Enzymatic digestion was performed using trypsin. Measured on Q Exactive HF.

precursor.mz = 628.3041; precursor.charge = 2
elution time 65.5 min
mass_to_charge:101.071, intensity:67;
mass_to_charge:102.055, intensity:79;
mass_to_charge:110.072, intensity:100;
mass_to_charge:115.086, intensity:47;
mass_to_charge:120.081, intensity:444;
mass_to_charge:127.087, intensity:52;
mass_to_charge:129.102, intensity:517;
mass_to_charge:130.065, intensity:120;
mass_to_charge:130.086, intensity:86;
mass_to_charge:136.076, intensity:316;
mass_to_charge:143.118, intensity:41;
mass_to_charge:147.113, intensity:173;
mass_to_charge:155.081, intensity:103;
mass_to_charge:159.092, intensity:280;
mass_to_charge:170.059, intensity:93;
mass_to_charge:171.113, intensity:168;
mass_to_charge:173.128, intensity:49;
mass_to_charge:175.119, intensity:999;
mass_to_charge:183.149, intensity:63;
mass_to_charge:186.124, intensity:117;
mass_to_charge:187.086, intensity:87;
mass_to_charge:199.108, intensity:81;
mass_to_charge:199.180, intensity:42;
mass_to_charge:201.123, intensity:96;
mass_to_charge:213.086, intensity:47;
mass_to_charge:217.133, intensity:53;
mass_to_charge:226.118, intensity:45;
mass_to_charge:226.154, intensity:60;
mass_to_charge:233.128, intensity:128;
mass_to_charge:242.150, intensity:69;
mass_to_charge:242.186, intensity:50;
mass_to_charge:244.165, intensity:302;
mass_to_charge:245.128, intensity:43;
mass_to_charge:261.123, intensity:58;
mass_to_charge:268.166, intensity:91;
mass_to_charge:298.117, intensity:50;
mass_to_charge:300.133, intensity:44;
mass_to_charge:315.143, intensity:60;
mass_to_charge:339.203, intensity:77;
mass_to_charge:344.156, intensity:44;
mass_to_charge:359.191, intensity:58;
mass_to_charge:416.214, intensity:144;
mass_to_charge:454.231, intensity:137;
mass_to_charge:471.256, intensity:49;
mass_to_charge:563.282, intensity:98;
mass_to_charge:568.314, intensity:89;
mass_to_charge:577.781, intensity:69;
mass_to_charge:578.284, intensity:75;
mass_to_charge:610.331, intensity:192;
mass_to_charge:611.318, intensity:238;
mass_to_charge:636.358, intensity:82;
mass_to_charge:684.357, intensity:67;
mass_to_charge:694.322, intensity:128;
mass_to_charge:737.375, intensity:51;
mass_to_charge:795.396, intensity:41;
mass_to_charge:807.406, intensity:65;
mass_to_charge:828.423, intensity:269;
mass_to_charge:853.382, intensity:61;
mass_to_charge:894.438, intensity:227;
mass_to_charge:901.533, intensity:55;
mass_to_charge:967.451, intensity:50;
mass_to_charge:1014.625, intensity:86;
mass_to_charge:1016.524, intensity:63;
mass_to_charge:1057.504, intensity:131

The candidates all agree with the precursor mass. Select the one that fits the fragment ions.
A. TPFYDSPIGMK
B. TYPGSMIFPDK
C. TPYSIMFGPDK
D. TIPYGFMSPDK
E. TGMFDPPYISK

Option C. A count of matched b and y ions gives 4 for A, 4 for B, 10 for C, 3 for D and 2 for E.

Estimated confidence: 0.98
Marked peaks: 120.08 [imm. F], 129.10 [y1-H2O+], 130.09 [y1-NH3+], 136.08 [imm. Y], 147.11 [y1+], 171.11 [a2+], 199.11 [b2+], 359.19 [y3+], 416.21 [y4+], 563.28 [y5+], 577.78 [y10++], 578.28 [y10++ isotope], 694.32 [y6+], 807.41 [y7+], 894.44 [y8+], 1057.50 [y9+]